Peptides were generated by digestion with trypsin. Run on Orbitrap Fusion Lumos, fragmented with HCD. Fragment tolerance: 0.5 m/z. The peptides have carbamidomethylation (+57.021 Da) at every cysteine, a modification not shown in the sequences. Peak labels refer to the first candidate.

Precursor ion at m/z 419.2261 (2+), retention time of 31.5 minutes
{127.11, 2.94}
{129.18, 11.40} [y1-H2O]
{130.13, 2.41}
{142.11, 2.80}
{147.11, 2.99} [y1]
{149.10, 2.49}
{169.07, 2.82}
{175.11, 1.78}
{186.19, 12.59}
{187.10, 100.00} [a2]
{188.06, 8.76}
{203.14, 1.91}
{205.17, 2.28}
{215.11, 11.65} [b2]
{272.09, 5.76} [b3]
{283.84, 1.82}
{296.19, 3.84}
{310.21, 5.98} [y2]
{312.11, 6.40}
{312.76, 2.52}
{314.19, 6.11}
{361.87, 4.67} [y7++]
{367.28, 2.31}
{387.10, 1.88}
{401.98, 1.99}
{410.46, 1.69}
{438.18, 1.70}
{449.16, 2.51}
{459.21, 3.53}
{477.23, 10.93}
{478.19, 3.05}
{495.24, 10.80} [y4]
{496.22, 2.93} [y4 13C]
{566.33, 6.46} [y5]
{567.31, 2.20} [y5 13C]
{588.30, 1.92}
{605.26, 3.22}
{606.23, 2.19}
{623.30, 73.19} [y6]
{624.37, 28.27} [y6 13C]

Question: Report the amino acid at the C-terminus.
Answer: That is lysine (K).

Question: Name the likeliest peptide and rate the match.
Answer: {"DVGAGKYK": "firm"}

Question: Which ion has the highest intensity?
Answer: Peak m/z 187.10 -> a2: the first 2 residues (DV), charge 1+, minus CO.

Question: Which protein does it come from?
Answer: TP53-binding protein 1 (Tp53bp1, P70399), residues 1506 to 1513; number of other genes with the same peptide: 1.